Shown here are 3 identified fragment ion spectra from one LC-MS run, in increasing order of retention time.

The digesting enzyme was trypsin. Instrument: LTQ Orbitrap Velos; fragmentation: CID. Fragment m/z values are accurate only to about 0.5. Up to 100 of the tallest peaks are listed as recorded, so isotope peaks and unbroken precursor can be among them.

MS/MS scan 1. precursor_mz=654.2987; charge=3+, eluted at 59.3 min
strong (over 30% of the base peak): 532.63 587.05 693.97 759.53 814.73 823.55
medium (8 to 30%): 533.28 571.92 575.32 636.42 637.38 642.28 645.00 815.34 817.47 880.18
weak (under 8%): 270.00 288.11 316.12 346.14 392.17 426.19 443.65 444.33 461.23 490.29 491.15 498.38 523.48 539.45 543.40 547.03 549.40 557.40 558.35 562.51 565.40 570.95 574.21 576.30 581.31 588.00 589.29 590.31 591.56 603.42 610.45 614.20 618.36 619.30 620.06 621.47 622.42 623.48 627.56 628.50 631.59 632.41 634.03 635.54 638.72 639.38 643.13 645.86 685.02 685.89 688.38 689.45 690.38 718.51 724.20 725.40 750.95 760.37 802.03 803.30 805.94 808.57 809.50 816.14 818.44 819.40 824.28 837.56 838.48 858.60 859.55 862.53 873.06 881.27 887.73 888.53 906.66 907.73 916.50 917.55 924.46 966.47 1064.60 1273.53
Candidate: SDIQMDEFHGLINN[+0.9840]GNR
Chance of being right: 98%
Explained intensity: 53%
Peak labels:
346.14 → y3
461.23 → y4
688.38 → y6
858.60 → y8
498.38 → y9^2+
636.42 → y11^2+
759.53 → y13^2+
823.55 → y14^2+
880.18 → y15^2+
587.05 → y15^3+
316.12 → b3
690.38 → b6
808.57 → b14^2+
571.92 → y10^2+ or b10-18^2+
575.32 → y5 or b5
693.97 → y12^2+ or b12^2+
689.45 → y6 M+1
859.55 → y8 M+1

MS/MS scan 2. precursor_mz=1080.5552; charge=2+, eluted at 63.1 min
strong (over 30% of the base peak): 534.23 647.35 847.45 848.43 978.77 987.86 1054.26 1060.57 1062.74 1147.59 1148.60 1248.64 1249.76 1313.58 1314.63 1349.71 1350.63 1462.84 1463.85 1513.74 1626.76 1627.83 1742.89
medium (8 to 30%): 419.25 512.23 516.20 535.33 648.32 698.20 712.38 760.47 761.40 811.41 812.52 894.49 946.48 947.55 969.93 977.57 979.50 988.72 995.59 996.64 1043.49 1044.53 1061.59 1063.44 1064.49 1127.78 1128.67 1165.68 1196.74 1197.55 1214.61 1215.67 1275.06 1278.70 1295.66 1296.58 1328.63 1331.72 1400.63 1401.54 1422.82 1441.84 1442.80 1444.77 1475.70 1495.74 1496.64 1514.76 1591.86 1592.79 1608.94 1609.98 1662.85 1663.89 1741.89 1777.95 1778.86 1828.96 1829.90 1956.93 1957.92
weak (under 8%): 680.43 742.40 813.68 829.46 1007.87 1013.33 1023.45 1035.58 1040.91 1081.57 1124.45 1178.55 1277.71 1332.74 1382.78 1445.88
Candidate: VSPVDAELTTSNVSLLN[+0.9840]SQGK
Chance of being right: 98%
Explained intensity: 73%
Peak labels:
419.25 → y4
534.23 → y5
647.35 → y6
760.47 → y7
847.45 → y8
946.48 → y9
1060.57 → y10
1147.59 → y11
1248.64 → y12
1349.71 → y13
1462.84 → y14
1591.86 → y15
1662.85 → y16
1777.95 → y17
987.86 → y19^2+
698.20 → b7
811.41 → b8
1013.33 → b10
1214.61 → b12
1313.58 → b13
1400.63 → b14
1513.74 → b15
1626.76 → b16
1741.89 → b17
1828.96 → b18
1956.93 → b19
516.20 → y5-18
742.40 → y7-18
829.46 → y8-18
1043.49 → y10-17
1331.72 → y13-18
1444.77 → y14-18
680.43 → b7-18
894.49 → b9-18
995.59 → b10-18
1197.55 → b12-17
1295.66 → b13-18
1382.78 → b14-18
1495.74 → b15-18
1608.94 → b16-18
535.33 → y5 M+1
648.32 → y6 M+1
812.52 → b8 M+1
848.43 → y8 M+1
996.64 → b10-18 M+1
1044.53 → y10-17 M+1
1061.59 → y10 M+1
1215.67 → b12 M+1
1249.76 → y12 M+1
1296.58 → b13-18 M+1
1314.63 → b13 M+1
1350.63 → y13 M+1
1401.54 → b14 M+1
1445.88 → y14-18 M+1
1463.85 → y14 M+1
1514.76 → b15 M+1
1592.79 → y15 M+1
1609.98 → b16-18 M+1
1627.83 → b16 M+1
1778.86 → y17 M+1
1829.90 → b18 M+1
1957.92 → b19 M+1

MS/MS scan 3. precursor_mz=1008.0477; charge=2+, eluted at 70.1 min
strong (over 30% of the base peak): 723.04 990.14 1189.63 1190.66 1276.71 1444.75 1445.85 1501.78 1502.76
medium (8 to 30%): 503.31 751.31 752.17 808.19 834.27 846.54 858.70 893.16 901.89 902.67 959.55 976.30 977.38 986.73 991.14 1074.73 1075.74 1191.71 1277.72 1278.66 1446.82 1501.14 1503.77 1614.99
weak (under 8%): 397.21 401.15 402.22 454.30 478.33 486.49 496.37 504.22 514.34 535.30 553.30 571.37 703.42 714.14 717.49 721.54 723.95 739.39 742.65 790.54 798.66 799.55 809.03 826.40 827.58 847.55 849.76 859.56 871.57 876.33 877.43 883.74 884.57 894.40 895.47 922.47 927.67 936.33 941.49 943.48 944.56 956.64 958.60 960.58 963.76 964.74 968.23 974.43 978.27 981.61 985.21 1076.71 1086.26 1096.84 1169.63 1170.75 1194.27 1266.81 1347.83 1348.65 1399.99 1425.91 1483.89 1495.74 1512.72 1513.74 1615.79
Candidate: IVSTLGPASN[+0.9840]DIETITALAK
Chance of being right: 98%
Explained intensity: 64%
Peak labels:
503.31 → y5
717.49 → y7
846.54 → y8
959.55 → y9
1074.73 → y10
1189.63 → y11
1276.71 → y12
1347.83 → y13
1444.75 → y14
723.04 → y14^2+
1501.78 → y15
751.31 → y15^2+
1614.99 → y16
808.19 → y16^2+
858.70 → y17^2+
901.89 → y18^2+
401.15 → b4
514.34 → b5
571.37 → b6
739.39 → b8
826.40 → b9
941.49 → b10
1169.63 → b12
1512.72 → b15
893.16 → y18-18^2+
496.37 → b5-18
553.30 → b6-18
721.54 → b8-18
1495.74 → b15-17
504.22 → y5 M+1
827.58 → b9 M+1
847.55 → y8 M+1
960.58 → y9 M+1
1075.74 → y10 M+1
1170.75 → b12 M+1
1190.66 → y11 M+1
1277.72 → y12 M+1
1348.65 → y13 M+1
1445.85 → y14 M+1
1502.76 → y15 M+1
1513.74 → b15 M+1
1615.79 → y16 M+1